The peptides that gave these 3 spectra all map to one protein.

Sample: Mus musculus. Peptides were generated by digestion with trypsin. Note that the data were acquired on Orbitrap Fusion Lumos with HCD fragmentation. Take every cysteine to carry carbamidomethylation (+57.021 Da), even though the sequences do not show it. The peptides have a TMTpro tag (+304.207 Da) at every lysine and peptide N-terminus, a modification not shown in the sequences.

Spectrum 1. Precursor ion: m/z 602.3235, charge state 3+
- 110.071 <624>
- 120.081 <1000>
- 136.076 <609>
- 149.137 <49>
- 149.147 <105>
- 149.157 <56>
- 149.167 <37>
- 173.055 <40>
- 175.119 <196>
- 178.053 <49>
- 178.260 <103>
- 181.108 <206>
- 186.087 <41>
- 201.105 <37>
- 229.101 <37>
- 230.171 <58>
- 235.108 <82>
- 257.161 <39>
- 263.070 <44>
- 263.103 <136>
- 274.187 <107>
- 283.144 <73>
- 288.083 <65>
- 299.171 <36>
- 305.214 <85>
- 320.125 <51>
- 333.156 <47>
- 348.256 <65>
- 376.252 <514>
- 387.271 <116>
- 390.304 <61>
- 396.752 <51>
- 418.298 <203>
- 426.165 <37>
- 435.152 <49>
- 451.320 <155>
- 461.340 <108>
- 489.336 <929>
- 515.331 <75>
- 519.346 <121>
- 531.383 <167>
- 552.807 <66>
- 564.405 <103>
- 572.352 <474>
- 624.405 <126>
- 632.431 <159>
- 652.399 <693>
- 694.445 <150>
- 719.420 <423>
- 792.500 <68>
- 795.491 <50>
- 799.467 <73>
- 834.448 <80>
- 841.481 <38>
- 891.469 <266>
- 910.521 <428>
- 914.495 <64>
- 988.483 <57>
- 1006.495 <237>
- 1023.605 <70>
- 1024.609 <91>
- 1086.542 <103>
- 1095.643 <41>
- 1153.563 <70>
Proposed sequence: AIYFDGDFGQIVR
Est. probability: 0.99
Identified fragments: 120.08 (immonium F), 136.08 (immonium Y), 173.06 (int. DG), 175.12 (y1), 186.09 (int. GQ), 235.11 (int. FD-CO), 257.16 (y2-NH3), 263.10 (int. FD), 274.19 (y2), 288.08 (int. DGD), 299.17 (int. GQI), 305.21 (tag ion), 320.13 (int. FDG), 333.16 (int. FGQ), 348.26 (a1), 376.25 (b1), 387.27 (y3), 426.17 (int. YFD), 435.15 (int. FDGD), 461.34 (a2), 489.34 (b2), 515.33 (y4), 572.35 (y5), 624.41 (a3), 652.40 (b3), 719.42 (y6), 799.47 (b4), 834.45 (y7), 891.47 (y8), 914.50 (b5), 988.48 (y9-H2O), 1006.50 (y9), 1086.54 (b7), 1153.56 (y10)

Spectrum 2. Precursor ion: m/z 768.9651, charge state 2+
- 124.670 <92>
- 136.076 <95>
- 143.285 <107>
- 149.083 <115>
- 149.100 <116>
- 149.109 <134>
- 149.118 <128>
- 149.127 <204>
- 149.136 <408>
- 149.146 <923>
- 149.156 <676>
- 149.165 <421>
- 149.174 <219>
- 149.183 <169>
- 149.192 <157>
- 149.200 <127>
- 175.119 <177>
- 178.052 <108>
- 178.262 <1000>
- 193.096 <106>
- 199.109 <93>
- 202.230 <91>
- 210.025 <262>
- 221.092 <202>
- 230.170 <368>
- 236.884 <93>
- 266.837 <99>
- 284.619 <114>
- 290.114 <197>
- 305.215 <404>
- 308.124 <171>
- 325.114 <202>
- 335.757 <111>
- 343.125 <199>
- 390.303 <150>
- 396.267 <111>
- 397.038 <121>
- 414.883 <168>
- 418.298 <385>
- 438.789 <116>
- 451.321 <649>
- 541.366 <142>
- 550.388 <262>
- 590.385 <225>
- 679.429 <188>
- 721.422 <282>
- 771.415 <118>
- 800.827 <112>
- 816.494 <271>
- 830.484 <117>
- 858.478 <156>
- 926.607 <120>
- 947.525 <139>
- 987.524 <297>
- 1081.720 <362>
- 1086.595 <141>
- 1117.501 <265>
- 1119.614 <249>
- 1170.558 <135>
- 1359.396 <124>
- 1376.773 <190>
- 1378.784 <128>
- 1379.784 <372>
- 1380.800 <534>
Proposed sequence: IATMHEVK
Est. probability: 0.90
Identified fragments: 305.22 (tag ion), 390.30 (a1), 418.30 (b1), 451.32 (y1), 550.39 (y2), 590.39 (b3), 679.43 (y3), 721.42 (b4), 816.49 (y4), 830.48 (a5), 858.48 (b5), 947.53 (y5), 987.52 (b6), 1086.60 (b7), 1119.61 (y7)

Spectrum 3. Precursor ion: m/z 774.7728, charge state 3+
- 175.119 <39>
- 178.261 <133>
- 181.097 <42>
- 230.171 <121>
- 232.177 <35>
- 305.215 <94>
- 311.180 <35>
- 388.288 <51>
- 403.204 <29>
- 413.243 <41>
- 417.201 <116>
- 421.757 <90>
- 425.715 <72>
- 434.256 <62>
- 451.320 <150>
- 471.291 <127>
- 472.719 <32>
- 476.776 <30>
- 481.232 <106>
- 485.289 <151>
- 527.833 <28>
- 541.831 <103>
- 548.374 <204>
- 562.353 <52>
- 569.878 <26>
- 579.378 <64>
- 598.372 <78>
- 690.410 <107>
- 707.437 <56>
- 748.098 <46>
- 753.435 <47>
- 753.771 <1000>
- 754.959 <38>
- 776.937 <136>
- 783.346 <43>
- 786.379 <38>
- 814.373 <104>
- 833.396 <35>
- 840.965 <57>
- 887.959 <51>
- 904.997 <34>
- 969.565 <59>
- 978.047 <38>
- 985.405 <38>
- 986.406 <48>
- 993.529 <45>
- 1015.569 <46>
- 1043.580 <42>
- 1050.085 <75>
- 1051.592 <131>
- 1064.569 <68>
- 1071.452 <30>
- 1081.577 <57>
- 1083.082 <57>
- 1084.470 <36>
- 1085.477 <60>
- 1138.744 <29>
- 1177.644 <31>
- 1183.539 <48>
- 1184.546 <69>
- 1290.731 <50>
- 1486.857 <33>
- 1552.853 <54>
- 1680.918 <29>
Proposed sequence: EYGCPCITGKPK
Est. probability: 0.90
Identified fragments: 305.22 (tag ion), 434.26 (b1), 451.32 (y1), 548.37 (y2), 569.88 (y5(2+)), 754.96 (y8(2+)), 786.38 (a4), 814.37 (b4), 887.96 (b10(2+)), 1071.45 (b6), 1138.74 (y5), 1184.55 (b7)

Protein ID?
Elongation factor G, mitochondrial (Gfm1, Q8K0D5).

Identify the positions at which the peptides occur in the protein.
IATMHEVK (74-81), AIYFDGDFGQIVR (223-235), EYGCPCITGKPK (511-522).

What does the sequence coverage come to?
Coverage = 33/751 residues = 4%.